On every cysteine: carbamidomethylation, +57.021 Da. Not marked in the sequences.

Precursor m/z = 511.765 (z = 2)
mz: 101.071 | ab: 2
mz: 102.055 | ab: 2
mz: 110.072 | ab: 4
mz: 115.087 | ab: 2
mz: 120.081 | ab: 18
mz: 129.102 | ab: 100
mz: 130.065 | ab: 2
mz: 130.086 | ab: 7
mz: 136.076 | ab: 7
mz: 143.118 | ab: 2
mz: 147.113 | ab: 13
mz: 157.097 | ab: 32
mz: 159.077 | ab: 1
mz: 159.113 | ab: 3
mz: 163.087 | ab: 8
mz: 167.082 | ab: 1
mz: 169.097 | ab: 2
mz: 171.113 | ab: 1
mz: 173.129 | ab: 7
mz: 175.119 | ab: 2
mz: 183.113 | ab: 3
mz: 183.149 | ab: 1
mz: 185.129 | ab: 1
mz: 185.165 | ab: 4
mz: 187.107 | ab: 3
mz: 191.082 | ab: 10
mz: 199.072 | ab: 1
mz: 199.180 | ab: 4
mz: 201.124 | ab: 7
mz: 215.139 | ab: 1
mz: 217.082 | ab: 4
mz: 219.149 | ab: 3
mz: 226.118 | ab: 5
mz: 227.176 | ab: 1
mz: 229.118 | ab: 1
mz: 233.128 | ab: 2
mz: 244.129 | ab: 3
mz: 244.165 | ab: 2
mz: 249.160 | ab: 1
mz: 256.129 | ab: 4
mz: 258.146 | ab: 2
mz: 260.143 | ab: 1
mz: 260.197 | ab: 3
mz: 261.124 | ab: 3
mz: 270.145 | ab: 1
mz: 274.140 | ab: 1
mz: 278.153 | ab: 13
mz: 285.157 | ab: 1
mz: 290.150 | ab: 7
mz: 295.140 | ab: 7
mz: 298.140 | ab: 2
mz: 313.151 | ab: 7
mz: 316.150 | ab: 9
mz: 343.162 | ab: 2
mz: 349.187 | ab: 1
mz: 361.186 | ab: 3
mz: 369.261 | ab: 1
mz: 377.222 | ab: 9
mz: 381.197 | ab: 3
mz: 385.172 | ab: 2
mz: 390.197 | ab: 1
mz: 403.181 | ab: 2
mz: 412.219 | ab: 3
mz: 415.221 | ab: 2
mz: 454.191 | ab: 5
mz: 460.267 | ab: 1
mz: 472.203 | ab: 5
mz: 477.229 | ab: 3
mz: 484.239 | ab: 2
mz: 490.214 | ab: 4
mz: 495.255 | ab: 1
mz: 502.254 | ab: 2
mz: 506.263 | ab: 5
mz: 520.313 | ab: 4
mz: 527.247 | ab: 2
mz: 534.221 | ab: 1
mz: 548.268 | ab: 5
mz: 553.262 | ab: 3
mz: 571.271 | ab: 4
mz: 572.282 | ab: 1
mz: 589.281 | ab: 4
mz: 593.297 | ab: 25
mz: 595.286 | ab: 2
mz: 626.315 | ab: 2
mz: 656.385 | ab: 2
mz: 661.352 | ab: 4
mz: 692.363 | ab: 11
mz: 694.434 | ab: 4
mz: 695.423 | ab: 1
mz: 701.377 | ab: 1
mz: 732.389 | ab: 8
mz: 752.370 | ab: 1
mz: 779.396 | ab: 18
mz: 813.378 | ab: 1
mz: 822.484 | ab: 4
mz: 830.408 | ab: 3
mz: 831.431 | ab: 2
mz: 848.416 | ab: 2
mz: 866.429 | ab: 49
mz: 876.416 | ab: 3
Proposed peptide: (carb)-ISSVSEVMK, very strong, 99%
Modifications: carbamylation on the N-terminus | Calculated monoisotopic mass: 1021.5114 Da | Backbone bonds with an ion: 8 of 8 | From protein: MICOS complex subunit MIC60 (IMMT, Q16891) | Precursor neutral mass: 1021.515 Da | Residues whose order the peaks leave open: none
Peak annotations: {"102.055": "E immonium", "129.102": "a(1)", "130.086": "y(1)-NH3", "147.113": "y(1)", "157.097": "b(1)", "159.113": "int(SV-CO)", "169.097": "int(SV-H2O)", "187.107": "int(SV)", "199.072": "int(SE-H2O)", "201.124": "int(EV-CO)", "217.082": "int(SE)", "226.118": "b(2)-H2O", "229.118": "int(EV)", "244.129": "b(2)", "256.129": "int(SSV-H2O)", "260.143": "y(2)-H2O", "261.124": "y(2)-NH3", "274.140": "int(SSV)", "278.153": "y(2)", "298.140": "int(VSE-H2O)", "313.151": "b(3)-H2O", "316.150": "int(VSE)", "377.222": "y(3)", "381.197": "y(7)-H2O 2+", "403.181": "int(SVSE)", "412.219": "b(4)-H2O", "415.221": "int(VSEV)", "506.263": "y(4)", "593.297": "y(5)", "692.363": "y(6)", "779.396": "y(7)", "848.416": "y(8)-H2O", "866.429": "y(8)", "876.416": "b(8)"}

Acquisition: The sample was taken from Homo sapiens. Experimental condition: material: cell line; strain: SNU119. Peptides were produced with trypsin as the protease. Dissociation method: HCD.